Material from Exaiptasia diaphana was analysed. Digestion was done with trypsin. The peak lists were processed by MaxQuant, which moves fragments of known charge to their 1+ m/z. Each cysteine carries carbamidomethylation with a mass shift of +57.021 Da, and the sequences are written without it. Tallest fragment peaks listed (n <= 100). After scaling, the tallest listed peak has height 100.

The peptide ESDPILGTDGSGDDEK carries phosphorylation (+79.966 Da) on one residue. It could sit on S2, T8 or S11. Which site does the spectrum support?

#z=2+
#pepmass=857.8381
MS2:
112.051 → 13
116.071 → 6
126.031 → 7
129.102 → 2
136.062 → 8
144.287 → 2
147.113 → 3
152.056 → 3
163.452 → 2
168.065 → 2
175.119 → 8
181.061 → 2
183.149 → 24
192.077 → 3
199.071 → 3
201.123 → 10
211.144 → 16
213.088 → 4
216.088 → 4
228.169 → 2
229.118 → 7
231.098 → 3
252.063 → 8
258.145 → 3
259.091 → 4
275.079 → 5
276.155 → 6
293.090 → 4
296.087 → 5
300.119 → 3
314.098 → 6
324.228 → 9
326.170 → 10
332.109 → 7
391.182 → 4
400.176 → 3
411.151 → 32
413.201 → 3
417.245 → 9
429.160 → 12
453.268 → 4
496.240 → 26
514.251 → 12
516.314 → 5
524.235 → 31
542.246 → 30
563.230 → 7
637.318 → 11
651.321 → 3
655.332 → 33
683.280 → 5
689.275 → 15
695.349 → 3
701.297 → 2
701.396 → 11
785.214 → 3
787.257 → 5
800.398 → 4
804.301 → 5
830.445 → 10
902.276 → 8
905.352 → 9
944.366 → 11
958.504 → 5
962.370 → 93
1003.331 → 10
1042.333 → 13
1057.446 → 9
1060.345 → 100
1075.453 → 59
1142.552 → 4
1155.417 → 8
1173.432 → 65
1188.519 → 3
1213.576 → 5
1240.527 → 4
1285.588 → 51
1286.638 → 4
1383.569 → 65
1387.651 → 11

y7 at 787.257 and y8 at 902.276: consistent with S11, not with T8. y10 at 1060.345, y11 at 1173.432 and y13 at 1383.569 will fit S11 but will not fit S2. S11 is the site: ESDPILGTDGS[+79.9663]GDDEK.

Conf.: 99%
Labelled peaks:
- y10, 1060.345
- y10-H3PO4, 962.370
- y11, 1173.432
- y13, 1383.569
- y11-H3PO4, 1075.453
- y13-H3PO4, 1285.588
- b6, 655.332
- b4-H2O, 411.151
- b5-H2O, 524.235
- b5, 542.246
- int PI-CO, 183.149
- int PI, 211.144
- y7-H3PO4, 689.275
- y10-H2O, 1042.333
- b4, 429.160
- a5, 514.251
- b6-H2O, 637.318
- y9, 1003.331
- int DPI, 326.170
- y9-H3PO4, 905.352
- int PIL, 324.228
- y11-H2O, 1155.417
- y8, 902.276
- b3, 332.109
- y5, 563.230
- b3-H2O, 314.098
- y2, 276.155
- y7, 787.257
- y13-H2O^2, 683.280
- y8-H3PO4, 804.301
- int DP, 213.088
- y3, 391.182
- y1, 147.113
- int SDPI, 413.201
- y2-H2O, 258.145
- b2-H2O, 199.071
- int SDP, 300.119
- y1-H2O, 129.102